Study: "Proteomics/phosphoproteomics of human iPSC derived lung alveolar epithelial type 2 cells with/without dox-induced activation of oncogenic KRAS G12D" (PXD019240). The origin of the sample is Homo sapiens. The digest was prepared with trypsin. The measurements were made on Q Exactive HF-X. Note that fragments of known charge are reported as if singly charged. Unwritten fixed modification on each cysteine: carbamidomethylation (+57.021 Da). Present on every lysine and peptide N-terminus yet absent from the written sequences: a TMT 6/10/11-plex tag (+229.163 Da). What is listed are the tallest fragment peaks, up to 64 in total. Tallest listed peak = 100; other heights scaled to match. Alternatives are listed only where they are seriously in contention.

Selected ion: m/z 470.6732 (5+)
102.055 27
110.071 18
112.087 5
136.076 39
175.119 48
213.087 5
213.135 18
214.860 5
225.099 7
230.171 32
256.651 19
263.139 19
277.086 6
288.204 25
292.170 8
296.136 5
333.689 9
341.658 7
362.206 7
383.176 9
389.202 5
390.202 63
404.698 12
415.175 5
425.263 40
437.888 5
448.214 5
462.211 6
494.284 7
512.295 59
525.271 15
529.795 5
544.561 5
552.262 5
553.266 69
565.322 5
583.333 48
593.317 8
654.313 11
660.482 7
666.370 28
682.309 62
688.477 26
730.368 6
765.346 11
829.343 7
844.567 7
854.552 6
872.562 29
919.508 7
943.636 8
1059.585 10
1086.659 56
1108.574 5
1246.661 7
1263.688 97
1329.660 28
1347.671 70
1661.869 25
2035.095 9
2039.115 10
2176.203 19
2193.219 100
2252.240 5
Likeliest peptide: TKPSVDSTREEKER
ID confidence: 90%
Theoretical neutral mass: 2348.3268 Da
Mass error: +1.2 ppm
Intensity explained: 28%
Cleavages seen: 5 of 13
Protein match: Arf-GAP with GTPase, ANK repeat and PH domain-containing protein 1 (AGAP1, Q9UPQ3)
Location: 697-710
Precursor neutral mass: 2348.330 Da
Ions assigned:
y1+: 175.119
y5+: 919.508
y8+: 1263.688
y12+: 1661.869
b2+: 688.477
b4+: 872.562
b6+: 1086.659
y6-NH3++: 529.795
y8-NH3+: 1246.661
b4-H2O+: 854.552
a2+: 660.482
a4+: 844.567
Imm-E: 102.055
Imm-R-NH3: 112.087
whole tag: 230.171